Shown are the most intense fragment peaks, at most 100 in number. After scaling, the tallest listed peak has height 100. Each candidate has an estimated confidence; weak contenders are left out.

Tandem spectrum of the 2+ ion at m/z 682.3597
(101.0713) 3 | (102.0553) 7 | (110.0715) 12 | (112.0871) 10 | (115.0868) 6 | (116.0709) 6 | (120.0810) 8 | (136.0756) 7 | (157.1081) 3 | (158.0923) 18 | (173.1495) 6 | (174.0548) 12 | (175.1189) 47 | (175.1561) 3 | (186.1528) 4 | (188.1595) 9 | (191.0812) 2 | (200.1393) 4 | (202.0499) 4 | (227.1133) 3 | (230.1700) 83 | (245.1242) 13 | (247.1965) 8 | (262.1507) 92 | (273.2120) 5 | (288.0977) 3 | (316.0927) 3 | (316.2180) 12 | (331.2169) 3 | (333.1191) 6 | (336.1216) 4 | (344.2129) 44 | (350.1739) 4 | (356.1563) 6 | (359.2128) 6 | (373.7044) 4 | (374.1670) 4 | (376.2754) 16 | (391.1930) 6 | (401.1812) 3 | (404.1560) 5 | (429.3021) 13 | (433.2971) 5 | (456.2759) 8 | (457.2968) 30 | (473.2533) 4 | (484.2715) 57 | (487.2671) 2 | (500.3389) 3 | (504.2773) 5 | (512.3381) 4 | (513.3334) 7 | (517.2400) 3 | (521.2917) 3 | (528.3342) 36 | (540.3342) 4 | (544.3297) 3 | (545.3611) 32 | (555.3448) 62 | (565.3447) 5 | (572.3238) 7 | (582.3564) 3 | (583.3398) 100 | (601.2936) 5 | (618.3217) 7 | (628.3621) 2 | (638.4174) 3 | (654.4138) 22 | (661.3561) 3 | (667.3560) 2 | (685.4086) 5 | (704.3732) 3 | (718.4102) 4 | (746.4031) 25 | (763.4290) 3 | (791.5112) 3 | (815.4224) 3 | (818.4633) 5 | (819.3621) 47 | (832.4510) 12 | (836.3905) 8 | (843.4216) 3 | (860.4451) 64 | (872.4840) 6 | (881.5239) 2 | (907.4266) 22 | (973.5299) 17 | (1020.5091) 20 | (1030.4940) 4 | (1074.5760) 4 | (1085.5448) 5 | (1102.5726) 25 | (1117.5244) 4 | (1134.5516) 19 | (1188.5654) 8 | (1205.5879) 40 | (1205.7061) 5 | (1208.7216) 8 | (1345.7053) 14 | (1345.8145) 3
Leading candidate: [+229.1629]-NLAW[+31.9898]NIESR (90%)
Mods: a TMT 6/10/11-plex tag on the N-terminus and dioxidation on W4
Molecular formula: C56[13C]4H95N16[15N]O19
Monoisotopic mass: 1362.7095 Da
Precursor mass error: -3.4 ppm
Explained intensity: 53%
Backbone bonds with an ion: 8 of 8
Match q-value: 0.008
Protein match: 6-phosphogluconate dehydrogenase, decarboxylating (gnd, P63334)
Species: Staphylococcus aureus
Observed mass: 1362.705 Da
Residues the ladder does not order: none
Assignments: {"y2": 262.1507, "intact tag": 230.1700, "b5": 860.4451, "y6-NH3": 819.3621, "y1": 175.1189, "b1": 344.2129, "b3": 528.3342, "b2": 457.2968, "b4": 746.4031, "b7": 1102.5726, "y7": 907.4266, "y8": 1020.5091, "y1-NH3": 158.0923, "b6": 973.5299, "a2": 429.3021, "y2-NH3": 245.1242, "a1": 316.2180, "a5": 832.4510, "R-NH3 immonium": 112.0871, "y6": 836.3905, "y5": 618.3217, "E immonium": 102.0553, "y3": 391.1930, "internal-W[+31.9898]N": 333.1191, "y4": 504.2773, "y5-NH3": 601.2936, "b7-NH3": 1085.5448, "internal-AW[+31.9898]N": 404.1560, "a4": 718.4102, "a7": 1074.5760, "y3-NH3": 374.1670, "internal-LAW[+31.9898]N": 517.2400, "b5-NH3": 843.4216, "y1-H2O": 157.1081, "a3": 500.3389}

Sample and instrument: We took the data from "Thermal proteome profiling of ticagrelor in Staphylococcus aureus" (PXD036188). Source species: Staphylococcus aureus. Conditions of this sample: tmt mix: ticagrelor doses and temperatures (2D thermal proteome profiling). Enzyme used for proteolysis: trypsin. Instrument used: Q Exactive.